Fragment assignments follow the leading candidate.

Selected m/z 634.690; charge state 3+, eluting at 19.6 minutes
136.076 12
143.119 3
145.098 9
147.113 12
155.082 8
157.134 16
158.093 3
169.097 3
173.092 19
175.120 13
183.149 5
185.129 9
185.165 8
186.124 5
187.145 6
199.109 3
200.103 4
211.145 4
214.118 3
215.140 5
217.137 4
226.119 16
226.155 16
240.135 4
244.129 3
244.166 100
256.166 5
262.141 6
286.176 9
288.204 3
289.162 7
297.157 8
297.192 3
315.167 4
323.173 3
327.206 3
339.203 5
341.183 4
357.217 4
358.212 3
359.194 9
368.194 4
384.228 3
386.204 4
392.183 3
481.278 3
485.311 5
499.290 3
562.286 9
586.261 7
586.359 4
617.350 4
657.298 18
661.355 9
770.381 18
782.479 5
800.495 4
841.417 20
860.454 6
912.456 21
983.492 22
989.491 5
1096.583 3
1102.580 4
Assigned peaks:
ion	m/z
y1 +K	147.11
y2 +D	262.14
y5 +GKD	562.29
y6 +V	661.36
y8 +AQ	860.45
y9 +E	989.49
y10 +I	1102.58
b5	485.31
b6 +T	586.36
b8 +LT	800.50
y2-H2O	244.13
y7-H2O^2+	386.20
b2-NH3	211.15
b3-H2O	297.19
b8-H2O	782.48
Proposed peptides: {"KVSAVTLTIEAQVGKDDK": 0.90}
Monoisotopic mass: 1901.0470 Da
Backbone bonds with an ion: 9 of 17
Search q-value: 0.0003
Source protein: Large ribosomal subunit protein bL9 (rplI, A0A0K2G6G8)
Residues: 71-88
Taxon: Nitrospira moscoviensis
Precursor neutral mass: 1901.048 Da
Order taken from the database: K1-V5, L7-T8, A11-Q12, G14-D16

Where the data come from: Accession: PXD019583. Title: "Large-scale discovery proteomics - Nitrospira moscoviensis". Sample source (organism): Nitrospira moscoviensis. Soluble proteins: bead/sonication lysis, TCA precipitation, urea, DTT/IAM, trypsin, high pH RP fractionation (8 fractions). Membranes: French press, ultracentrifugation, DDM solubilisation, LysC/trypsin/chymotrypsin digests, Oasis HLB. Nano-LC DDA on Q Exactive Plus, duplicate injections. The sample: strain: M-1; genome: NZ_CP011801.1; material: cells; medium: NOB mineral salts medium with nitrite; setting: membrane bioreactor, steady state; extract: membrane protein fraction (DDM solubilised). Proteolytic enzyme: trypsin.